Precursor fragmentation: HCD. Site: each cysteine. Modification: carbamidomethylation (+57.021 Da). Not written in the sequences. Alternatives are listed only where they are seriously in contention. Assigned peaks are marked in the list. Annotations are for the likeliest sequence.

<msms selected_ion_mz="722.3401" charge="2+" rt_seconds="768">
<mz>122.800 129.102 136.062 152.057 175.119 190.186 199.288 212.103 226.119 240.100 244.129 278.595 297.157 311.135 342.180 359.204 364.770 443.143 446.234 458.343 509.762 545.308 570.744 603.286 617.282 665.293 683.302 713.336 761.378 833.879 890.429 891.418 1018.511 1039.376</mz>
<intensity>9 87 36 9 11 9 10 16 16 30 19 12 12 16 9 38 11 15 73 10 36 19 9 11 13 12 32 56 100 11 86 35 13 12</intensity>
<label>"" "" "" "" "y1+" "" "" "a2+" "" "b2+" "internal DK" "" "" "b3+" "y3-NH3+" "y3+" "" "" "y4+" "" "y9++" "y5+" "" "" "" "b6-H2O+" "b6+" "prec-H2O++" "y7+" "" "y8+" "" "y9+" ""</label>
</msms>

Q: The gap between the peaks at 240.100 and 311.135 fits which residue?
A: A gap of 71.035 fits alanine (A), residue mass 71.037.

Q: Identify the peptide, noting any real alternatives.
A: (-17.03)-QQADKESEVSPSR (confident, 99%)

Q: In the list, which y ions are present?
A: y1, y3, y4, y5, y7, y8 and y9.

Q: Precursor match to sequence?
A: The calculated m/z comes out at 722.3392, for an error of +1.3 ppm.

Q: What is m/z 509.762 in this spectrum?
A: That peak, m/z 509.762, is y9++: the last 9 residues (KESEVSPSR), charge 2+.

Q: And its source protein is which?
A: Serologically defined colon cancer antigen 8 (SDCCAG8, Q86SQ7), residues 83 to 95.